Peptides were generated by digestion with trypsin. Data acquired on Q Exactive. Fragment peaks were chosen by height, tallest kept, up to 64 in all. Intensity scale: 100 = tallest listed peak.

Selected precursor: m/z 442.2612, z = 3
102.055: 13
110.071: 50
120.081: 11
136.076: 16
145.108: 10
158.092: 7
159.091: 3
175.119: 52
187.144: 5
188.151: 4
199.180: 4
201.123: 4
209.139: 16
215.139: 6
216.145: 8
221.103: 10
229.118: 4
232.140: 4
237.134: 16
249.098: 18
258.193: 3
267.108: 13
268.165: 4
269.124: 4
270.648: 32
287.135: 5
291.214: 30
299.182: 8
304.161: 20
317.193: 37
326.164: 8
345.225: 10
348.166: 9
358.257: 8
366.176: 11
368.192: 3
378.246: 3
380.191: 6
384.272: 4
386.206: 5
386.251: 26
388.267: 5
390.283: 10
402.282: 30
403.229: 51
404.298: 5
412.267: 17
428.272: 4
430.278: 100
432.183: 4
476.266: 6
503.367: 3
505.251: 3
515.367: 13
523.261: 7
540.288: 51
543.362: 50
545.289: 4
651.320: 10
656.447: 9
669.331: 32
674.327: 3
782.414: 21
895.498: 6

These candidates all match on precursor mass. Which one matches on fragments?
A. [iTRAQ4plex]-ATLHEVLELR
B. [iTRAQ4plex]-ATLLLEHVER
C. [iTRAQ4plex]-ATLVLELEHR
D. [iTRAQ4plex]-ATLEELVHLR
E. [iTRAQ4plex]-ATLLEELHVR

Chosen: B ([iTRAQ4plex]-ATLLLEHVER). Matched b and y ions per candidate: 5 for A, 13 for B, 5 for C, 5 for D and 7 for E.

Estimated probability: 0.99
Identified fragments: 430.278 b3, 175.119 y1, 403.229 y3, 540.288 y4, 543.362 b4, 110.071 immonium H, 317.193 b2, 270.648 y4²⁺, 669.331 y5, 402.282 a3, 782.414 y6, 304.161 y2, 249.098 internal EH-H2O, 412.267 b3-H2O, 209.139 internal HV-CO, 237.134 internal HV, 102.055 immonium E, 515.367 a4, 267.108 internal EH, 366.176 internal EHV, 145.108 cleaved tag, 651.320 y5-H2O, 348.166 internal EHV-H2O, 656.447 b5, 216.145 b1, 326.164 y5-H2O²⁺, 299.182 b2-H2O, 523.261 y4-NH3, 158.092 y1-NH3, 895.498 y7, 215.139 internal TL, 380.191 internal LEH, 287.135 y2-NH3, 187.144 internal TL-CO, 386.206 y3-NH3, 229.118 internal VE, 201.123 internal VE-CO, 188.151 a1